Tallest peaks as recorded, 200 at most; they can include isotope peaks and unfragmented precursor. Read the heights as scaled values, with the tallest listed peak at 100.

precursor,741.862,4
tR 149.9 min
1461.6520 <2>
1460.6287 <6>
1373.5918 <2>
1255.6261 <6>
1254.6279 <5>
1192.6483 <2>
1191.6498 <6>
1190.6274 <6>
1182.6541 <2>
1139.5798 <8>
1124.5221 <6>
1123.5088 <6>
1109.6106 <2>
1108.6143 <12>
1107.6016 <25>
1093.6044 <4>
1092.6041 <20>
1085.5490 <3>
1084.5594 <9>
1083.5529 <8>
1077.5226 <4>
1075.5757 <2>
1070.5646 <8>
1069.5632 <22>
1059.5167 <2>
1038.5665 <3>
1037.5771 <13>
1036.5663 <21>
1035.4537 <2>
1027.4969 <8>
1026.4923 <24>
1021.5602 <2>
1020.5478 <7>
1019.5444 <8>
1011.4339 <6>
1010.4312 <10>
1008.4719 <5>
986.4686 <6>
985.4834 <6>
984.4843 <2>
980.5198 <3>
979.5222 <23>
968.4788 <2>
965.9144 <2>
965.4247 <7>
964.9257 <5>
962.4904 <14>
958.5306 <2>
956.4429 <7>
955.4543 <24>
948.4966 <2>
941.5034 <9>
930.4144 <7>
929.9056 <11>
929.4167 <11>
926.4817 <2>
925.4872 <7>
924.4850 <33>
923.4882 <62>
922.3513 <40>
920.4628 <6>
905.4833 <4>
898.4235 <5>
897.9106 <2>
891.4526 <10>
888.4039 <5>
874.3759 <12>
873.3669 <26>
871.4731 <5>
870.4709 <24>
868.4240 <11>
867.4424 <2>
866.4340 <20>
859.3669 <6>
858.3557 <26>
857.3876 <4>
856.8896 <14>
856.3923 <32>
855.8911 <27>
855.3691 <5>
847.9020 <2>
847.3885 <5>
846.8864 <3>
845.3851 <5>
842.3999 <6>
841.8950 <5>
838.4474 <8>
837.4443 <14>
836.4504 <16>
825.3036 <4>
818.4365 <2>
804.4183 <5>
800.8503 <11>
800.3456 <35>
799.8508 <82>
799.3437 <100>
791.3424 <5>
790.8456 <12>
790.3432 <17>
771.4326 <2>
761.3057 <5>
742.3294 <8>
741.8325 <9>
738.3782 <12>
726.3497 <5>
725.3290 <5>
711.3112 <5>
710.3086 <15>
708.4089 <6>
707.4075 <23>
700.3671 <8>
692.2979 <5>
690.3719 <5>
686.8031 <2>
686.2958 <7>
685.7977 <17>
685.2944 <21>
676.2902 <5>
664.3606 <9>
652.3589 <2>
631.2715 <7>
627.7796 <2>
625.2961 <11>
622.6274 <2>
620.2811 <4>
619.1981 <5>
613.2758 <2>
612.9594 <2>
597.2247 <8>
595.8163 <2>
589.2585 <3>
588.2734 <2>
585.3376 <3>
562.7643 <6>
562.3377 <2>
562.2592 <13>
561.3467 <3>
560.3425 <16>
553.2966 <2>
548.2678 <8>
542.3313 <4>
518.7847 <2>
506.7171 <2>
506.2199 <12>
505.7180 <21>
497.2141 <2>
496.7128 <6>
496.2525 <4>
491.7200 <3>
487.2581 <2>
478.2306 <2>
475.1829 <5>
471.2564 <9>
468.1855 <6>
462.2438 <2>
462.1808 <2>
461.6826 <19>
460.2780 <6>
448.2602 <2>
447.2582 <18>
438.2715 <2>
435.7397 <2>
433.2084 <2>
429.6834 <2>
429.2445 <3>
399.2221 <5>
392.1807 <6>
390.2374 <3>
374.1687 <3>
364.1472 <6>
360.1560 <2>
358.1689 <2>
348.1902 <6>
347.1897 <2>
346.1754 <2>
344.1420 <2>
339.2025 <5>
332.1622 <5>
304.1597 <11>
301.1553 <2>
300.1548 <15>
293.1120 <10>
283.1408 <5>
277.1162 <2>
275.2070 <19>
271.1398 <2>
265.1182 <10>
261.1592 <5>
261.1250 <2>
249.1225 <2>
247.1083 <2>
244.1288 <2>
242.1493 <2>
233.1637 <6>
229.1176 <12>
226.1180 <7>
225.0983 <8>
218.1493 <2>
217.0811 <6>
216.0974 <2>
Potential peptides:
  HSQDEIYHIMDLDLM(ox)ALSEFLGDKK (very likely)
Molecular formula: C130H202N32O43S2 | Calculated monoisotopic mass: 2963.4045 Da | Intensity explained: 56% | Backbone bonds with an ion: 20 of 24 | From protein: Failed axon connections-like protein (MEDL_21561, A0A8S3RD17) | Residues: 192-216 | Order not fixed by the main ion series: H1-S2, Q3-D4, L12-D13
Fragment ions:
ion	m/z
int(SQ)	216.0974
int(SE)	217.0811
b2	225.0983
int(DL)	229.1176
int(FL-CO)	233.1637
int(DK)	244.1288
int(EF-CO)	249.1225
int(LM(ox))	261.1250
int(FL)	261.1592
y2	275.2070
int(EF)	277.1162
int(LM(ox)A)	332.1622
int(DLD)	344.1420
int(IMD)	360.1560
int(SEF)	364.1472
y3	390.2374
y4-H2O	429.2445
int(FLGD)	433.2084
y4	447.2582
y4 13C	448.2602
y8 2+	462.2438
b4	468.1855
int(MDLD)	475.1829
b8-H2O 2+	496.7128
int(HIMD)	497.2141
b8 2+	505.7180
b8 2+ 13C	506.2199
b8 2+ 13C2	506.7171
y9 2+	518.7847
y5-H2O	542.3313
y5	560.3425
y5 13C	561.3467
b9 2+	562.2592
b9 2+ 13C	562.7643
b5	597.2247
b10 2+	627.7796
b11-H2O 2+	676.2902
b11 2+	685.2944
b11 2+ 13C	685.7977
b11 2+ 13C2	686.2958
b11 2+ 13C3	686.8031
b6-H2O	692.2979
y6	707.4075
y6 13C	708.4089
b6	710.3086
b6 13C	711.3112
b13-H2O 2+	790.3432
b13-H2O 2+ 13C	790.8456
b13-H2O 2+ 13C2	791.3424
b13 2+	799.3437
b13 2+ 13C	799.8508
b13 2+ 13C2	800.3456
b13 2+ 13C3	800.8503
y7-H2O	818.4365
y7	836.4504
b14-H2O 2+	846.8864
b14-H2O 2+ 13C	847.3885
b7-H2O	855.3691
b14 2+	855.8911
b14 2+ 13C	856.3923
b14 2+ 13C2	856.8896
b14 2+ 13C3	857.3876
b7	873.3669
b7 13C	874.3759
y8	923.4882
y8 13C	924.4850
y8 13C2	925.4872
b15 2+	929.4167
b16 2+	964.9257
b16 2+ 13C	965.4247
b8	1010.4312
b8 13C	1011.4339
y9-NH3	1019.5444
y9-NH3 13C	1020.5478
y9-NH3 13C2	1021.5602
y9	1036.5663
y9 13C	1037.5771
y10	1107.6016
y10 13C	1108.6143
y10 13C2	1109.6106
b9	1123.5088
b9 13C	1124.5221
y11	1254.6279
y11 13C	1255.6261

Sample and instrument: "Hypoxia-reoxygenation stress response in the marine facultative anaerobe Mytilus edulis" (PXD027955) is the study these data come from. The sample originates from Mytilus edulis. Digestive gland mitochondria; Pro-Q Diamond phosphoprotein enrichment; short SDS-PAGE, in-gel reduction, alkylation, trypsin digestion, StageTip cleanup; nano-LC reversed phase ESI-MS/MS on Q Exactive Plus, label-free. Experimental condition: material: digestive gland mitochondria; extract: phosphoprotein enrichment; treatment: hypoxia-reoxygenation (10 min anoxia, 15 min reoxygenation). Digested with trypsin.